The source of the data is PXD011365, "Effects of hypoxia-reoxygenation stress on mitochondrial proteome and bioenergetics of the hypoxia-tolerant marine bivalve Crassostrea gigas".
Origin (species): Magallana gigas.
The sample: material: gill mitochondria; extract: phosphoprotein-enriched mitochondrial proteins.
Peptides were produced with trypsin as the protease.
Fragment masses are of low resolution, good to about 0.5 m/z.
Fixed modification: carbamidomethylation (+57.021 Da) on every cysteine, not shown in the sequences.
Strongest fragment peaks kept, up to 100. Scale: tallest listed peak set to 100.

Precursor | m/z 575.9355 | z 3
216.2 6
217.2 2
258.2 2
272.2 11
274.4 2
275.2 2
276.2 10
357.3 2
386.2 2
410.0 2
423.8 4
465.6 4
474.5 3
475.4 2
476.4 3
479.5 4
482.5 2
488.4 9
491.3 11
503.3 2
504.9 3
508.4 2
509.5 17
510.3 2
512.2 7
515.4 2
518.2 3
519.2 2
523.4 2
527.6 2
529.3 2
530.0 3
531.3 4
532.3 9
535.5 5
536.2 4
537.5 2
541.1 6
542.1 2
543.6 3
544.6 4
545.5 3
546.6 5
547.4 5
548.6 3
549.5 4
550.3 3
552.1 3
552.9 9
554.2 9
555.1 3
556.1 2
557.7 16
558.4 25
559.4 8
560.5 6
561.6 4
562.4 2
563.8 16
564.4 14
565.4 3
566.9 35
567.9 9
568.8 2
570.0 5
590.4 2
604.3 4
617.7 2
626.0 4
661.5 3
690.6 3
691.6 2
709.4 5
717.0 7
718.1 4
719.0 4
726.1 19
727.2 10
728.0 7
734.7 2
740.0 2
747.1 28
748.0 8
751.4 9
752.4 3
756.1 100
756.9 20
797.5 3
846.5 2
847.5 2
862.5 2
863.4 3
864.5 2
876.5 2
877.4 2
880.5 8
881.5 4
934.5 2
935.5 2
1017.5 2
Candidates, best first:
1. SKGPSDHHEFQAETR (prob. 99%)
Chemical formula: C72H108N24O26 | Error: -1.2 ppm | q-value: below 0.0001 | Precursor neutral mass: 1724.785 Da | Order taken from the database: S1-K2, G3-H7, A12-E13, T14-R15
Annotation: y13^2 at 756.1; y13-H2O^2 at 747.1; b13^2 at 726.1; y8^2 at 509.5; y2 at 276.2; y6 at 751.4; b9^2 at 488.4; b6-H2O at 554.2; b10-H2O^2 at 552.9; y7 at 880.5; b2 at 216.2; b7 at 709.4; y7+i at 881.5; y5 at 604.3; y6+i at 752.4; y4 at 476.4; b6-H2O+i at 555.1; b8 at 846.5